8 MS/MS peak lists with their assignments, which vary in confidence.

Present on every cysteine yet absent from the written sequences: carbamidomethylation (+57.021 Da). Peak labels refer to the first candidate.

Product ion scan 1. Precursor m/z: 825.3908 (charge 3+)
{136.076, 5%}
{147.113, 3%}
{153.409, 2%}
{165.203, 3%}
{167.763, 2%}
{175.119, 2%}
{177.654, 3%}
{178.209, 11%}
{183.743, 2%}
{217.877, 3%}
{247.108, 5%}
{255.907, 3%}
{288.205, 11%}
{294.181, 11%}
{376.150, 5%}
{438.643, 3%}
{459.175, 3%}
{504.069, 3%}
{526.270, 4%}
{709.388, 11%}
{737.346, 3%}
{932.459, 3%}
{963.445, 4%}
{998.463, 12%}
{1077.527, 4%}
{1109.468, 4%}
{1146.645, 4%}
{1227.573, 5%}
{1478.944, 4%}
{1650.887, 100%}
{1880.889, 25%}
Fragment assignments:
136.076  immonium Y
147.113  y1
247.108  b2-H2O
294.181  y2
376.150  b3-H2O
526.270  internal PPTMV
709.388  y7
998.463  y9
1227.573  y11
1880.889  y17
Rank 1: YTEVTPPTMVQTQCEGGSTLFK
Posterior probability: 0.90
Order taken from the database: Y1-T5, P6-Q11, T12-Q13, C14-E15, G16-L20

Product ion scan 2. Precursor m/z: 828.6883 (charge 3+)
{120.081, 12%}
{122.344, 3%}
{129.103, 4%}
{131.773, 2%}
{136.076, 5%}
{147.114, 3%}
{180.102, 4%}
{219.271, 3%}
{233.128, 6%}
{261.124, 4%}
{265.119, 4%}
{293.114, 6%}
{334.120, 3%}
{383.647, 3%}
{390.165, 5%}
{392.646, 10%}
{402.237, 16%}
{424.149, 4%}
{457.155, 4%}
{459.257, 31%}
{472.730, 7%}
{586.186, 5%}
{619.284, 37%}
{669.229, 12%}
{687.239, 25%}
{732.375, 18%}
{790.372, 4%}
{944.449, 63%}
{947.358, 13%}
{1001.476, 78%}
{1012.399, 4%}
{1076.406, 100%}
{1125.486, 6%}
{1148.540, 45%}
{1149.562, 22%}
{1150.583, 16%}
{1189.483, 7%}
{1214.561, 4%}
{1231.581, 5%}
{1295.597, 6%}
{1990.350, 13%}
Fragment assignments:
120.081  immonium F
129.103  y1-H2O
136.076  immonium Y
147.114  y1
233.128  internal PY-CO
261.124  internal PY
265.119  internal YE-CO
293.114  internal YE
383.647  b7-H2O 2+
390.165  internal PYE
392.646  b7 2+
402.237  y4
457.155  b4
459.257  y5
472.730  y9 2+
586.186  b5
619.284  y6
669.229  b6-H2O
687.239  b6
732.375  y7
944.449  y9
947.358  b8
1001.476  y10
1012.399  b9-CH4SO
1076.406  b9
1125.486  b10-CH4SO
1148.540  y11
1189.483  b10
1231.581  y12-CH4SO
1295.597  y12
Rank 1: DM[Oxidation]HGETPYEIM[Oxidation]FGPDICGPGTK
Posterior probability: 0.99
Order taken from the database: D1-G4, P14-D15, P19-T21

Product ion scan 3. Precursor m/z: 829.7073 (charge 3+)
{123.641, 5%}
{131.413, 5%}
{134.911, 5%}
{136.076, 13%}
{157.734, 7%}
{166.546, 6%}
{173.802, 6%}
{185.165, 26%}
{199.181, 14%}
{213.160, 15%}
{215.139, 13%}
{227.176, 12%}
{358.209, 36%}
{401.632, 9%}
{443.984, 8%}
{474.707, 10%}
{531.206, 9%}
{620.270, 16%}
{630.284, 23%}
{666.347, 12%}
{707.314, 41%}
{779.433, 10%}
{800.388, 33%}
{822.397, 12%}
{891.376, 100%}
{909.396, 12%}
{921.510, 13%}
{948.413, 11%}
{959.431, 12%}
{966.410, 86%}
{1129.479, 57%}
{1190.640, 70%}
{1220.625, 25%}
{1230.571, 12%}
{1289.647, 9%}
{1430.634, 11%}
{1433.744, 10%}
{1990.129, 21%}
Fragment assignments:
136.076  immonium Y
185.165  a2
213.160  b2
474.707  y8-H2O 2+
531.206  internal PCCI
620.270  y10-H2O 2+
891.376  y7-H2O
909.396  y7
948.413  y8-H2O
959.431  b8
966.410  y8
1129.479  y9
1230.571  b11
Rank 1: LVESPCCIVTAQYGWSANM[Oxidation]ER
Posterior probability: 0.60
Other contenders: LVESPCCIVTAQYGW[Oxidation]SANMER, probability 0.30
Localization is not certain.

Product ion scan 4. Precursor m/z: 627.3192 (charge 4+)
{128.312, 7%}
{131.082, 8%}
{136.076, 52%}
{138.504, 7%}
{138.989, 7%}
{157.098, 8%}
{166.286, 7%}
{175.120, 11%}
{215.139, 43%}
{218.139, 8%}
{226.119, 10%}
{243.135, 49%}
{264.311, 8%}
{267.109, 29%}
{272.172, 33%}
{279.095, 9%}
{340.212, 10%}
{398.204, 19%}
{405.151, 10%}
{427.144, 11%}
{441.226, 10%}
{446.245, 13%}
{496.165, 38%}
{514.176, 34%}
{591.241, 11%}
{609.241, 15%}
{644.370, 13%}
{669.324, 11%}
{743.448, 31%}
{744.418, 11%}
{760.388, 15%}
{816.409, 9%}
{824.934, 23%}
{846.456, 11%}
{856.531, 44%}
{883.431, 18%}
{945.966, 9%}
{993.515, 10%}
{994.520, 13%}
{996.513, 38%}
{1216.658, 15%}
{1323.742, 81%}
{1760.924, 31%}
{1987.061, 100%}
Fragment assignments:
136.076  immonium Y
175.120  y1
215.139  a2
243.135  b2
441.226  y3
669.324  y5
760.388  y13 2+
883.431  y7
993.515  y17 2+
996.513  y8
1760.924  y15
Rank 1: LEYDPQLQSVTHVLVDEVHER
Posterior probability: 0.90
Order taken from the database: L1-E2, Y3-D4, P5-Q6, L7-Q8, S9-V13, V15-D16, E17-V18, H19-E20

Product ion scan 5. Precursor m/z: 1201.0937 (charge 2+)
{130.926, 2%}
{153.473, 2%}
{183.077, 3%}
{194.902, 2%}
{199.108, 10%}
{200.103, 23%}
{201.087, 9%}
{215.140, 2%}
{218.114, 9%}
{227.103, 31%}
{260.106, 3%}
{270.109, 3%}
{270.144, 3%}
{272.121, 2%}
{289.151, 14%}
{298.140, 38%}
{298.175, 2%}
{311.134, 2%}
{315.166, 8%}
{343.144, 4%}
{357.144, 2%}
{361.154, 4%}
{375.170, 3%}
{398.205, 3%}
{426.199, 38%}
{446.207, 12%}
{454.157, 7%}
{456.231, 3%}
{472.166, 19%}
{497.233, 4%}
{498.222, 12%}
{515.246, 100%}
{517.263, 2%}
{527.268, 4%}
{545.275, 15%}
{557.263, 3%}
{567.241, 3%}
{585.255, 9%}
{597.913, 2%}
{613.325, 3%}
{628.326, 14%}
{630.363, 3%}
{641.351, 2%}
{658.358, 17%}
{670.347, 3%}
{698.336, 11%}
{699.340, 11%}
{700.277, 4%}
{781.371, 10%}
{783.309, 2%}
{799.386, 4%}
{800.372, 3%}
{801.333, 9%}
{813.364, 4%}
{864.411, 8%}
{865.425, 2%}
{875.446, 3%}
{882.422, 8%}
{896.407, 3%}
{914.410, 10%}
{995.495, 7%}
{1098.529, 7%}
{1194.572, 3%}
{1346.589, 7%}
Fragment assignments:
200.103  y2-H2O
201.087  y2-NH3
218.114  y2
260.106  b2
270.109  internal DPG
272.121  y3-NH3
289.151  y3
298.140  internal PEA
343.144  b3-H2O
361.154  b3
375.170  internal CTL
426.199  internal PEAQ
446.207  internal CTLA
456.231  b4-H2O
472.166  internal PGDSD
497.233  y5-H2O
498.222  y5-NH3
515.246  y5
527.268  b5-H2O
545.275  b5
585.255  internal PGDSDI
628.326  y6
630.363  a6
658.358  b6
Rank 1: VCTLAITDPGDSDIITTLPEAQA
Posterior probability: 0.90
Order taken from the database: V1-C2, L4-A5, T7-T17, P19-E20, Q22-A23

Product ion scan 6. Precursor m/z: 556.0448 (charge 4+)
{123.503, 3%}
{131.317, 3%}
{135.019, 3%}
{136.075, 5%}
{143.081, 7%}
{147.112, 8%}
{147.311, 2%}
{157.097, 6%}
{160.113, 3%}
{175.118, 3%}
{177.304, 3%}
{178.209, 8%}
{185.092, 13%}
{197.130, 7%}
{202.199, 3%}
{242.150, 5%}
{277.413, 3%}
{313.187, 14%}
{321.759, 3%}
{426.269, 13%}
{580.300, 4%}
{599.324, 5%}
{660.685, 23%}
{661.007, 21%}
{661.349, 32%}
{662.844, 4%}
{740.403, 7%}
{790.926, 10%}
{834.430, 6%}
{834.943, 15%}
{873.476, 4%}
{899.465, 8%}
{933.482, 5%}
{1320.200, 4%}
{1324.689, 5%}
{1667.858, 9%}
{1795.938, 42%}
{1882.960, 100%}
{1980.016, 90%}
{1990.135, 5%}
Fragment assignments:
143.081  b2
147.112  y1
157.097  internal GV
185.092  internal PS
197.130  internal VP
242.150  b3
580.300  y16 3+
599.324  y17 3+
660.685  y19 3+
740.403  y13 2+
790.926  y14 2+
834.430  y15 2+
873.476  y7
933.482  y18-NH3 2+
1667.858  y15
1795.938  y17
1882.960  y18
1980.016  y19
Rank 1: AAVPSGASTGVHEALELRDNVK
Posterior probability: 0.90
Order taken from the database: G10-L15, E16-V21

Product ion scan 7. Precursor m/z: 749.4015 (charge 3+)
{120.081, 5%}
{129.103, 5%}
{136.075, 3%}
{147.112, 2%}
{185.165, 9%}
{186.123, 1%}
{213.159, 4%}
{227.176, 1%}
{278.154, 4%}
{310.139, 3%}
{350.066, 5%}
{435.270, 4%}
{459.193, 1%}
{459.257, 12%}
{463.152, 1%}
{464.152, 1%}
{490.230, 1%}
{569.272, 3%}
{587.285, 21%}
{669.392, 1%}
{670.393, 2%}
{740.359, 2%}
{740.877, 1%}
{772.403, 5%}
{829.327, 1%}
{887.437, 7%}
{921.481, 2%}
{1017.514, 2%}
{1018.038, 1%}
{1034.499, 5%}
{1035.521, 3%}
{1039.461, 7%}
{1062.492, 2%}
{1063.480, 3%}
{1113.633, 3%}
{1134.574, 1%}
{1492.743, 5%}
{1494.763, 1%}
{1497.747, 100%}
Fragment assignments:
120.081  immonium F
129.103  y1-H2O
136.075  immonium Y
147.112  y1
185.165  a2
213.159  b2
278.154  y2
310.139  internal PPD
459.257  internal PVYV
490.230  y4
569.272  y5-H2O
587.285  y5
772.403  y7
887.437  y8
1017.514  y18 2+
1034.499  y9
1113.633  b10
1492.743  y13
Rank 1: LVENGIKPVYVFDGKPPDMK
Posterior probability: 0.99
Order taken from the database: L1-V2, E3-K7, P8-Y10, G14-K15, P17-D18

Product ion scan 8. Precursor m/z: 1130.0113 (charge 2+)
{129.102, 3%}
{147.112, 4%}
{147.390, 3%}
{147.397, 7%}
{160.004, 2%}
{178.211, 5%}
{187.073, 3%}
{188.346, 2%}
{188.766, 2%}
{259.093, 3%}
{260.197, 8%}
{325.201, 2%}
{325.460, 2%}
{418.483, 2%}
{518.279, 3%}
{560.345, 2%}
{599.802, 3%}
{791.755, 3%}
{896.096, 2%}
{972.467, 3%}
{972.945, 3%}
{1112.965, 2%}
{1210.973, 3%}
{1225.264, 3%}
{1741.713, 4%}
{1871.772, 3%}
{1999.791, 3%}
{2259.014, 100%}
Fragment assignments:
129.102  y1-H2O
147.112  y1
187.073  b2
260.197  y2
518.279  y4
972.467  y16 2+
1741.713  b15
1999.791  b17
2259.014  precursor
Rank 1: [Acetyl]-SGEPEVTRTPEEEEEEEIK
Posterior probability: 0.90
Order taken from the database: S1-G2, P4-E15

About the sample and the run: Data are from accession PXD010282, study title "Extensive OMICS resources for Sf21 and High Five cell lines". Species in the dataset: Spodoptera frugiperda and Trichoplusia ni. Digestion protease: trypsin. Multiply charged fragments may be listed at their singly charged m/z, since the data were charge-deconvoluted.